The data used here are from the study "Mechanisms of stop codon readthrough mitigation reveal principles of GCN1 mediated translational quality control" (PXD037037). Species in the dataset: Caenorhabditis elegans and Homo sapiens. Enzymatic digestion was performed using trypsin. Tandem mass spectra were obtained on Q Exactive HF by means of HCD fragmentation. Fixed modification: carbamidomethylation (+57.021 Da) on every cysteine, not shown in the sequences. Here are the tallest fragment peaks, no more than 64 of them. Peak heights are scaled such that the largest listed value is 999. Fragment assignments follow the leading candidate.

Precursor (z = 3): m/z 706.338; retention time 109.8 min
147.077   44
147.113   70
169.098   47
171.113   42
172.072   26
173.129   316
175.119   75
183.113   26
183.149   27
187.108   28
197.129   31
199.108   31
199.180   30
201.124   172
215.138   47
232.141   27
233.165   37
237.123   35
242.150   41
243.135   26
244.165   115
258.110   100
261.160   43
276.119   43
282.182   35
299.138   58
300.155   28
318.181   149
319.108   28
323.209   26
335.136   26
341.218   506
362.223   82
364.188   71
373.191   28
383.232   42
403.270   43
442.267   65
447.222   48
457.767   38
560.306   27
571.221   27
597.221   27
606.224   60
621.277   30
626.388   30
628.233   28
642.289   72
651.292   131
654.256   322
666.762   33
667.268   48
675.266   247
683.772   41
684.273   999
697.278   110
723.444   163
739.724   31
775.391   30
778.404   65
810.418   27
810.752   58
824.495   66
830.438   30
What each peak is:
- 147.113: y1 +K
- 244.165: y2 +P
- 341.218: y3 +P
- 171.113: y3^2
- 442.267: y4 +T
- 626.388: y6 +AL
- 723.444: y7 +P
- 362.223: y7^2
- 824.495: y8 +T
- 201.124: b2 +SL
- 364.188: b3 +Y
- 323.209: y3-18
- 183.113: b2-18
- 173.129: a2
- 282.182: PAL internal
- 319.108: GNM[Oxidation] internal
- 335.136: YGN internal
- 383.232: TPAL internal
Ranking:
* SLYYGNM[Oxidation]M[Oxidation]SDVTPALTPPK [0.99]
Monoisotopic mass: 2115.9857 Da | Source protein: Calnexin (cnx-1, P34652) | Location: 248-266